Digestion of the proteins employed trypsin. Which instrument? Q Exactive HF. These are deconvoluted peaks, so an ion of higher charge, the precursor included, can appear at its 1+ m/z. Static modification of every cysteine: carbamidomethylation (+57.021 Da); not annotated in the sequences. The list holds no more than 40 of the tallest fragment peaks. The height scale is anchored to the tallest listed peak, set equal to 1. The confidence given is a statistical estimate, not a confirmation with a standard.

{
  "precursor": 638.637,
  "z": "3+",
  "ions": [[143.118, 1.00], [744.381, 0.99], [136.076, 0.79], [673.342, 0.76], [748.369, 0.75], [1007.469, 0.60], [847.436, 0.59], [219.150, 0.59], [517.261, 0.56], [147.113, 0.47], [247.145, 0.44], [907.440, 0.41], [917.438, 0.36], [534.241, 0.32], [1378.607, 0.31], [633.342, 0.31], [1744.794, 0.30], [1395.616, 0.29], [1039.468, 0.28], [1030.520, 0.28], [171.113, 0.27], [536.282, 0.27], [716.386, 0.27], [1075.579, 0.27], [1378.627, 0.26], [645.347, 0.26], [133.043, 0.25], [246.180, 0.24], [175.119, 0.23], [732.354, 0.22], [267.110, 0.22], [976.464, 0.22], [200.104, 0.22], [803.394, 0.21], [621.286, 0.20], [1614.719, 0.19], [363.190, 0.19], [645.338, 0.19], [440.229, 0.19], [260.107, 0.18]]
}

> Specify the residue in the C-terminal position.
Residue: lysine (K).

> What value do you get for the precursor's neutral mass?
1912.889 Da, where the mass equals 3 times (m/z − 1.00728).

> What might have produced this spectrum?
GIEHVHAYCVDNCLVK (confident, 99%)

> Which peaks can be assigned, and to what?
mz,ion
133.043,C(cam) immonium
136.076,Y immonium
143.118,a2
147.113,y1
171.113,b2
246.180,y2
260.107,internal CV
267.110,internal EH
534.241,b9^2+
536.282,b5
621.286,y10^2+
633.342,y5
645.347,a6
673.342,b6
716.386,a7
744.381,b7
748.369,y6
847.436,y7
907.440,b8
1007.469,y8
1378.627,y11
1395.616,b12

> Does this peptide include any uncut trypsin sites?
The peptide contains none.

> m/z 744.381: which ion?
The peak at m/z 744.381 is the ion b7, which here means the first 7 residues (GIEHVHA), charge 1+.

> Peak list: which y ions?
y1, y2, y5, y6, y7, y8, y10 and y11.

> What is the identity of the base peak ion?
What appears at m/z 143.118 is a2, namely the first 2 residues (GI), charge 1+, minus CO.